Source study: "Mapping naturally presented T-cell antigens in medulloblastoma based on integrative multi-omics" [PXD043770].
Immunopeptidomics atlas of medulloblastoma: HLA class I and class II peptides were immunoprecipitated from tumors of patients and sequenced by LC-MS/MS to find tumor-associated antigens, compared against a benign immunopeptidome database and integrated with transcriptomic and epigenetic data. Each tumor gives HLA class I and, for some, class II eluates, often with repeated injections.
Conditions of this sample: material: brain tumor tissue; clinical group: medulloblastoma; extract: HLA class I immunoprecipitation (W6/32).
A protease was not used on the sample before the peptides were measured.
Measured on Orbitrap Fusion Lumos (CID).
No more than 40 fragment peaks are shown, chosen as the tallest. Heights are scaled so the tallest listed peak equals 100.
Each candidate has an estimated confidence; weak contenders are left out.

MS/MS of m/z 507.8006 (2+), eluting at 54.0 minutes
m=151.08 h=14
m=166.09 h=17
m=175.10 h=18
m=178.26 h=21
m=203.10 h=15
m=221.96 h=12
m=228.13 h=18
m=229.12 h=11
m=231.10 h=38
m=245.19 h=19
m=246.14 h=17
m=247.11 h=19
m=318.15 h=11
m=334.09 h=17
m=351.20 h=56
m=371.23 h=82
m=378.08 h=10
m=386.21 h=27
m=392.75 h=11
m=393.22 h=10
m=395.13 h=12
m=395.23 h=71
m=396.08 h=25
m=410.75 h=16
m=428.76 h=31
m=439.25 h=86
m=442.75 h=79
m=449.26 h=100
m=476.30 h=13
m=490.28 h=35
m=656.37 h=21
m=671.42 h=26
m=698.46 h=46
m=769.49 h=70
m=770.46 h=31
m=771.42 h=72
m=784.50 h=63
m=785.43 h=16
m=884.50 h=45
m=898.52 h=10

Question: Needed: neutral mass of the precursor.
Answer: Subtract 1.00728 from the m/z and multiply the result by 2: 1013.587 Da.

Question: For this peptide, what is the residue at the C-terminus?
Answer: Valine, symbol V.

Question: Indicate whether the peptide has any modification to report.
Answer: Modifications to report: none.

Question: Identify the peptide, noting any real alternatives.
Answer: TEIGRVIQV (firm)

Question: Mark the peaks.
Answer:
449.26  b8^2+
784.50  y7
231.10  b2
671.42  y6
656.37  b6
228.13  y2-18
246.14  y2
203.10  a2
229.12  y2-17
392.75  y7^2+
Apparently also in the isolation window: VM[Oxidation]APRTVLL (2+), giving y2 245.19, b2 247.11, b3 318.15, y6 698.46, y7 769.49, b7 771.42, b8 884.50